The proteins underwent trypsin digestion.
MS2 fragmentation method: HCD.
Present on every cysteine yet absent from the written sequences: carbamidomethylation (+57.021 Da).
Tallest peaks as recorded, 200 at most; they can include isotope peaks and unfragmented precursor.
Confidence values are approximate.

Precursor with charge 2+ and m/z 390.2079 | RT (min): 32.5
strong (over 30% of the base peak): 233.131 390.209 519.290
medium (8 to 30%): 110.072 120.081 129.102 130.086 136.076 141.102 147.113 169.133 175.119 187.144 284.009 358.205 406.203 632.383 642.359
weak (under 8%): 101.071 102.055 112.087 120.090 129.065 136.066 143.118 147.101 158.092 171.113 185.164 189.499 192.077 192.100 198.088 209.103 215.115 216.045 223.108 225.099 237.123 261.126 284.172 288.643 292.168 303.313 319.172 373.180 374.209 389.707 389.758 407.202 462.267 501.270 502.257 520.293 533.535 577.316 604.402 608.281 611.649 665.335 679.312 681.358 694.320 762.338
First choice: M(+15.99)IISGSR (prob. 80%); M(+15.99)LISGSR (prob. 15%)
Mass alone cannot separate the I and L versions.
Neutral mass: 778.401 Da
Ion assignments (best match): 112.087 [R-NH3 immonium], 158.092 [y1-NH3], 175.119 [y1], 233.131 [a2], 261.126 [b2], 319.172 [y3], 358.205 [prec-CH4SO^2], 374.209 [b3], 390.209 [prec^2], 406.203 [y4], 501.270 [y5-H2O], 502.257 [y5-NH3], 519.290 [y5], 520.293 [y5+i], 632.383 [y6]